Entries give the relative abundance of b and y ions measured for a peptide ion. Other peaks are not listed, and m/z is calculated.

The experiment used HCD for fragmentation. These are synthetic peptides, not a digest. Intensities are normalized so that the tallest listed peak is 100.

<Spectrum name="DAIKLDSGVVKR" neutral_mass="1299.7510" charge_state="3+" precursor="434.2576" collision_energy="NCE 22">
<mz>152.111 175.119 187.071 201.645 251.179 279.690 300.155 303.214 323.206 328.684 380.719 400.711 402.282 428.250 437.261 450.245 501.309 541.334 557.851 593.369 645.404 656.361 743.393 760.431 800.415 873.515 899.483 998.552</mz>
<intensity>0.2 7.2 20.3 15.1 8.2 9.6 7.8 15.4 100.0 1.0 9.1 1.9 42.3 41.1 31.7 1.0 61.4 2.0 36.5 2.2 2.6 16.1 0.9 2.6 12.7 3.1 4.0 0.7</intensity>
<annotation>"y2(2+)" "y1" "b2" "y3(2+)" "y4(2+)" "y5(2+)" "b3" "y2" "y6(2+)" "b6(2+)" "y7(2+)" "b8(2+)" "y3" "b4" "y8(2+)" "b9(2+)" "y9(2+)" "b5" "y10(2+)" "y11(2+)" "y6" "b6" "b7" "y7" "b8" "y8" "b9" "b10"</annotation>
</Spectrum>

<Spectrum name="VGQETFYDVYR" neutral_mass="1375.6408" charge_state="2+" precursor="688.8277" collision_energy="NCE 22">
<mz>157.097 175.119 285.156 338.182 414.198 437.251 482.232 515.246 546.753 552.278 610.783 639.293 662.314 715.341 825.378 862.409 940.405 963.457 1039.473 1092.500 1202.536 1220.558 1277.580</mz>
<intensity>10.3 13.0 54.4 29.5 47.6 19.1 1.7 18.4 0.8 39.3 50.3 20.3 18.9 83.3 7.1 82.2 6.8 100.0 6.1 72.3 2.9 3.9 20.6</intensity>
<annotation>"b2" "y1" "b3" "y2" "b4" "y3" "y7(2+)" "b5" "y8(2+)" "y4" "y9(2+)" "y10(2+)" "b6" "y5" "b7" "y6" "b8" "y7" "b9" "y8" "b10" "y9" "y10"</annotation>
</Spectrum>

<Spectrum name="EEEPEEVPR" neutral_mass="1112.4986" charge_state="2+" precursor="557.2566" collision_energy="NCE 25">
<mz>175.119 259.092 272.172 315.166 363.693 371.240 388.135 428.214 485.188 492.735 500.283 614.230 629.325 726.378 743.273 842.341 855.421 984.463</mz>
<intensity>1.4 13.7 30.0 0.6 100.0 16.7 8.8 4.0 0.8 0.3 11.1 0.3 6.7 73.6 0.8 0.9 13.7 0.4</intensity>
<annotation>"y1" "b2" "y2" "y5(2+)" "y6(2+)" "y3" "b3" "y7(2+)" "b4" "y8(2+)" "y4" "b5" "y5" "y6" "b6" "b7" "y7" "y8"</annotation>
</Spectrum>

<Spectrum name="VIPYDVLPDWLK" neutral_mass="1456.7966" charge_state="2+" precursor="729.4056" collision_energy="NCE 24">
<mz>147.113 213.160 260.197 310.213 446.276 473.276 561.303 574.803 588.303 623.329 658.356 679.871 687.371 771.440 870.508 985.535 1148.599 1245.651 1311.698</mz>
<intensity>0.6 4.8 0.3 0.3 1.1 0.1 0.3 0.1 3.7 100.0 7.7 1.1 0.8 3.7 1.9 5.7 2.1 9.9 0.1</intensity>
<annotation>"y1" "b2" "y2" "b3" "y3" "b4" "y4" "y9(2+)" "b5" "y10(2+)" "y5" "y11(2+)" "b6" "y6" "y7" "y8" "y9" "y10" "b11"</annotation>
</Spectrum>

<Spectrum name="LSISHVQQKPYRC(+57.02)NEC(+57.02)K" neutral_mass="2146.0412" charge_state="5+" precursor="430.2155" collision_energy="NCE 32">
<mz>147.113 201.123 307.143 376.164 433.684 533.280 537.257 563.742 571.295 582.944 611.954 627.790 649.649 691.819 755.848 805.382 1126.477</mz>
<intensity>75.9 40.0 31.7 8.5 5.7 33.7 7.1 97.1 5.9 39.4 100.0 13.4 5.3 8.0 31.7 70.1 10.7</intensity>
<annotation>"y1" "b2" "y2" "y8(3+)" "y6(2+)" "b13(3+)" "y12(3+)" "y8(2+)" "b14(3+)" "y13(3+)" "y14(3+)" "y9(2+)" "y15(3+)" "y10(2+)" "y11(2+)" "y12(2+)" "y8"</annotation>
</Spectrum>

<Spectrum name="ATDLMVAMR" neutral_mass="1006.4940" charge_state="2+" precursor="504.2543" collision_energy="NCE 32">
<mz>173.092 175.119 288.119 304.156 306.159 360.698 377.197 401.203 476.265 532.244 607.305 720.390 835.416 936.464</mz>
<intensity>27.0 18.1 43.1 0.9 7.3 1.1 31.7 9.0 73.8 2.2 100.0 47.0 91.7 4.2</intensity>
<annotation>"b2" "y1" "b3" "y5(2+)" "y2" "y6(2+)" "y3" "b4" "y4" "b5" "y5" "y6" "y7" "y8"</annotation>
</Spectrum>

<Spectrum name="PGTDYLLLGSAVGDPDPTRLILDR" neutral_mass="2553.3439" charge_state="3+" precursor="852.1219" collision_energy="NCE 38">
<mz>155.081 175.119 256.129 371.156 492.303 534.219 598.343 629.398 647.304 760.388 812.936 841.447 897.989 954.531 983.600 1195.679</mz>
<intensity>13.9 45.0 7.6 28.9 100.0 9.8 73.6 2.9 7.7 5.0 2.4 6.6 6.3 7.7 6.0 3.4</intensity>
<annotation>"b2" "y1" "b3" "b4" "y8(2+)" "b5" "y10(2+)" "y5" "b6" "b7" "y15(2+)" "y16(2+)" "y17(2+)" "y18(2+)" "y8" "y10"</annotation>
</Spectrum>

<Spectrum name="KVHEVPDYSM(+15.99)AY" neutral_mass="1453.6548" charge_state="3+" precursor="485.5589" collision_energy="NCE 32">
<mz>182.081 247.640 253.118 297.174 345.700 365.230 403.214 484.745 494.272 528.261 593.341 601.779 637.298 805.420 968.484 1055.516</mz>
<intensity>100.0 5.0 22.3 9.1 3.8 11.6 20.1 22.8 25.0 25.5 50.5 4.9 1.5 23.1 10.7 10.1</intensity>
<annotation>"y1" "b4(2+)" "y2" "b5(2+)" "b6(2+)" "b3" "b7(2+)" "b8(2+)" "b4" "b9(2+)" "b5" "b10(2+)" "b11(2+)" "b7" "b8" "b9"</annotation>
</Spectrum>

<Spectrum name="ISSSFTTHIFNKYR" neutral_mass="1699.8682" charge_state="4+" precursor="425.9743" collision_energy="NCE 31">
<mz>175.119 201.123 233.642 290.664 326.515 338.182 360.198 364.198 420.740 442.903 471.914 489.269 500.925 529.935 539.793 580.320 590.317 663.851 707.367 724.351 727.389 750.883 840.473 861.410 977.532 1078.579 1179.627</mz>
<intensity>33.3 19.1 1.0 2.3 0.9 20.8 1.9 4.6 7.5 6.3 1.8 72.8 1.9 4.9 53.7 27.0 91.9 77.8 100.0 3.2 86.1 23.2 52.8 1.2 22.5 9.8 5.5</intensity>
<annotation>"y1" "b2" "y3(2+)" "y4(2+)" "y7(3+)" "y2" "y8(3+)" "y5(2+)" "y6(2+)" "y10(3+)" "y11(3+)" "y7(2+)" "y12(3+)" "y13(3+)" "y8(2+)" "y4" "y9(2+)" "y10(2+)" "y11(2+)" "b7" "y5" "y12(2+)" "y6" "b8" "y7" "y8" "y9"</annotation>
</Spectrum>

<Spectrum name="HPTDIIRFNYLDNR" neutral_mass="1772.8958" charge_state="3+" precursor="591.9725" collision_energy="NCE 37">
<mz>175.119 235.119 289.162 404.189 451.194 517.273 549.278 564.278 605.820 662.362 680.336 719.875 743.378 770.399 794.379 818.926 941.448</mz>
<intensity>16.1 66.0 100.0 3.6 1.0 3.3 1.5 1.4 3.4 23.6 3.2 13.8 0.7 23.2 3.9 37.8 8.7</intensity>
<annotation>"y1" "b2" "y2" "y3" "b4" "y4" "y8(2+)" "b5" "y9(2+)" "y10(2+)" "y5" "y11(2+)" "b12(2+)" "y12(2+)" "y6" "y13(2+)" "y7"</annotation>
</Spectrum>

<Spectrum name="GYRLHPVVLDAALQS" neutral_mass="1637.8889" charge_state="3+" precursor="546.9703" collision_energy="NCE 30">
<mz>106.050 234.108 314.172 347.193 362.698 377.193 412.232 461.767 489.267 490.277 518.309 575.822 611.341 627.336 646.859 703.401 767.430 823.457 922.526 1150.637 1221.674 1292.711</mz>
<intensity>4.3 9.5 0.7 1.1 1.5 0.7 12.5 22.3 0.3 0.9 11.7 69.6 100.0 13.2 65.5 3.8 0.4 3.3 2.5 0.8 0.5 2.7</intensity>
<annotation>"y1" "y2" "b5(2+)" "y3" "b6(2+)" "b3" "b7(2+)" "b8(2+)" "y5" "b4" "b9(2+)" "b10(2+)" "b11(2+)" "b5" "b12(2+)" "b13(2+)" "b14(2+)" "b7" "b8" "b10" "b11" "b12"</annotation>
</Spectrum>

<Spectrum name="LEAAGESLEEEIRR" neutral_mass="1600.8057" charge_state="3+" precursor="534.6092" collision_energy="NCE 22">
<mz>175.119 222.656 243.134 287.177 314.171 351.698 385.208 416.220 442.230 444.304 472.762 516.278 571.272 573.347 580.799 609.310 644.828 680.347 702.389 714.354 744.868</mz>
<intensity>0.3 0.1 27.1 0.1 5.0 0.2 1.5 0.1 0.1 0.1 0.3 5.4 0.1 0.1 1.4 14.4 16.8 100.0 0.1 0.1 15.9</intensity>
<annotation>"y1" "y3(2+)" "b2" "y4(2+)" "b3" "y5(2+)" "b4" "y6(2+)" "b5" "y3" "y7(2+)" "y8(2+)" "b6" "y4" "y9(2+)" "y10(2+)" "y11(2+)" "y12(2+)" "y5" "b13(2+)" "y13(2+)"</annotation>
</Spectrum>

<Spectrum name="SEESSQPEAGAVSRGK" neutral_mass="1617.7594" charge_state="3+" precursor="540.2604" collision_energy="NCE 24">
<mz>147.113 204.134 217.082 273.672 309.190 337.701 346.124 360.235 373.219 433.157 437.741 447.267 486.267 520.189 546.336 550.296 593.812 617.373 637.328 648.247 674.394 701.850 745.300 745.432 766.371 874.342 971.527 1002.401</mz>
<intensity>0.1 0.1 38.3 0.4 0.2 0.9 7.3 0.1 1.4 2.2 0.2 1.2 19.6 0.7 1.3 4.2 12.1 0.7 38.8 1.8 3.1 100.0 0.2 2.7 1.7 0.1 3.7 0.1</intensity>
<annotation>"y1" "y2" "b2" "y5(2+)" "y6(2+)" "y7(2+)" "b3" "y3" "y8(2+)" "b4" "y9(2+)" "y4" "y10(2+)" "b5" "y5" "y11(2+)" "y12(2+)" "y6" "y13(2+)" "b6" "y7" "y14(2+)" "b7" "y8" "y15(2+)" "b8" "y10" "b10"</annotation>
</Spectrum>